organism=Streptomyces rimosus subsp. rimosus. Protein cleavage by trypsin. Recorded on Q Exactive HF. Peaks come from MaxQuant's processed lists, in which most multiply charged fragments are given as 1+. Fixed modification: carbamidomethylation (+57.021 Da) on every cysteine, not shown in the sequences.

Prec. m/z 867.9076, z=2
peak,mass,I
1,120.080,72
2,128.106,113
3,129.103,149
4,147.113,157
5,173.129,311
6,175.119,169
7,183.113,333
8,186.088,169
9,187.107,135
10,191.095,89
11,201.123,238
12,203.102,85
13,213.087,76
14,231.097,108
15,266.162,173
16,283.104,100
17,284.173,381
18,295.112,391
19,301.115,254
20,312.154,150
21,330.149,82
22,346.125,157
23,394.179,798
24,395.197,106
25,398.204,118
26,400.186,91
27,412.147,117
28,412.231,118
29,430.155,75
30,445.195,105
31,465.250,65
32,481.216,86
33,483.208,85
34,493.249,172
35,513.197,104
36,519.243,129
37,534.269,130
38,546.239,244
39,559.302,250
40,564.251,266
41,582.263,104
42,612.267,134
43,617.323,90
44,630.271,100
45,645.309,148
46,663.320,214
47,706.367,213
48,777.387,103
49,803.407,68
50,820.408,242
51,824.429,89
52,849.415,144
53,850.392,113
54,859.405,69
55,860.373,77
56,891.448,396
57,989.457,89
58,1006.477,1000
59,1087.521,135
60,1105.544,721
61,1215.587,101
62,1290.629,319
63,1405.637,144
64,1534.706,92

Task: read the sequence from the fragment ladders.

The precursor has m/z 867.9076 and charge 2+, which gives a neutral mass of 1733.801 Da.

Reading from the C-terminal end, the y series starts at water plus a proton (19.018):
y1 147.113: +128.095 = K
y2 284.173: +137.060 = H
y3 412.231: +128.058 = Q
y4 559.302: +147.071 = F
y5 706.367: +147.065 = F
y6 820.408: +114.041 = N
y7 891.448: +71.040 = A
y8 1006.477: +115.029 = D
y9 1105.544: +99.067 = V
y11 1290.629: +185.085 = tentatively A + N, or G + Q, order unknown
y12 1405.637: +115.008 = D
Delta (MH+ - last y): 329.17 = residues left unassigned

b ladder, starting at 1.007 for a proton, read from the N-terminus:
b2 201.123: +200.116 = tentatively L/I + S, or T + V, order unknown
b4 445.195: +244.072 = tentatively D + E, or M(+15.99) + P, order unknown
b6 630.271: +185.076 = tentatively A + N, or G + Q, order unknown

b 201.123 plus y 1405.637 differs from the neutral mass plus two protons by 129.06 = E

Putting the steps together: [gap 200.116]ED[gap 185.076]VDANFFQHK. This is not a full sequence.

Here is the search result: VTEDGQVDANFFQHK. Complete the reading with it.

200.116: VT, 200.116 by calculation
185.076: GQ, 185.080 by calculation
Its calculated mass is 1733.801 Da, and the precursor gives 1733.801.

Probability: 99%
Marked peaks:
| m/z | ion |
|---|---|
| 120.080 | imm. F |
| 129.103 | y1-H2O |
| 147.113 | y1 |
| 173.129 | a2 |
| 183.113 | b2-H2O |
| 186.088 | internal GQ |
| 201.123 | b2 |
| 203.102 | internal TE-CO |
| 213.087 | internal TE-H2O |
| 231.097 | internal TE |
| 266.162 | y2-H2O |
| 284.173 | y2 |
| 301.115 | internal DGQ |
| 312.154 | b3-H2O |
| 346.125 | internal TED |
| 400.186 | internal DGQV |
| 412.231 | y3 |
| 430.155 | internal EDGQ |
| 445.195 | b4 |
| 559.302 | y4 |
| 612.267 | b6-H2O |
| 630.271 | b6 |
| 706.367 | y5 |
| 820.408 | y6 |
| 859.405 | prec-NH3++ |
| 891.448 | y7 |
| 989.457 | y8-NH3 |
| 1006.477 | y8 |
| 1087.521 | y9-H2O |
| 1105.544 | y9 |
| 1215.587 | y10-H2O |
| 1290.629 | y11 |
| 1405.637 | y12 |
| 1534.706 | y13 |